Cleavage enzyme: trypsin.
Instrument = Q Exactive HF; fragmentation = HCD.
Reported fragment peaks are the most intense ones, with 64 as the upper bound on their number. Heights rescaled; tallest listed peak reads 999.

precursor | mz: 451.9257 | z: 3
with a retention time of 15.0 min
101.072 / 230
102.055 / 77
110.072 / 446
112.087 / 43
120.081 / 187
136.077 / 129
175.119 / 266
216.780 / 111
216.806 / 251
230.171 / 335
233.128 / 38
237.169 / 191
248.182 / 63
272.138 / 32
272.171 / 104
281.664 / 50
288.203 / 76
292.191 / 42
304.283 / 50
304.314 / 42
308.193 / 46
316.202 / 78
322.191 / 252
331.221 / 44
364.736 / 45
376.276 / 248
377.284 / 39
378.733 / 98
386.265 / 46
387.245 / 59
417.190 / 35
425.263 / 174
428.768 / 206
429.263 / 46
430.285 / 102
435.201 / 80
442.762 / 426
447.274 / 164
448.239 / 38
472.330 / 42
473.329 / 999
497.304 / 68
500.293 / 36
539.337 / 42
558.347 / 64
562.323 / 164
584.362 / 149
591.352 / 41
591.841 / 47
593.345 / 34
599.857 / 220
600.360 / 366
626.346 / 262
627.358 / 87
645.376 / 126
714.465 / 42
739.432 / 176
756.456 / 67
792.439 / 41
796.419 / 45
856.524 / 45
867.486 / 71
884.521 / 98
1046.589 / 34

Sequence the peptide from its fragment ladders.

The precursor m/z of 451.9257 at charge 3+ translates to a neutral mass of 1352.755 Da.

Here is the y series, read from the C-terminus and starting from water plus a proton (19.018):
y1 175.119: +156.101 = R
y2 288.203: +113.084 = L/I
y3 425.263: +137.060 = H
y4 562.323: +137.060 = H
y6 796.419: +234.096 = perhaps A + Y, or F + S, or H + P (order unknown)
What is left from the last y ion to MH+: 557.34 = unidentified residues

Reading from the N-terminal end, the b series starts at a proton (1.007):
b1 331.221: +330.214 = T with the terminal +229.16
b2 430.285: +99.064 = V
b3 558.347: +128.062 = Q
b4 645.376: +87.029 = S
b5 792.439: +147.063 = F

Matched peptide: (+229.16)-TVQSFHHLR. Calculated mass: 1352.752 Da. These steps cannot tell L from I.

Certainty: 99%
Annotation:
imm. Q 101.072
imm. H 110.072
imm. R-NH3 112.087
imm. F 120.081
y1 175.119
tag ion 230.171
y4++ 281.664
y2 288.203
b1 331.221
y3 425.263
b2 430.285
b3 558.347
y4 562.323
b4-H2O 627.358
b4 645.376
b5 792.439
y6 796.419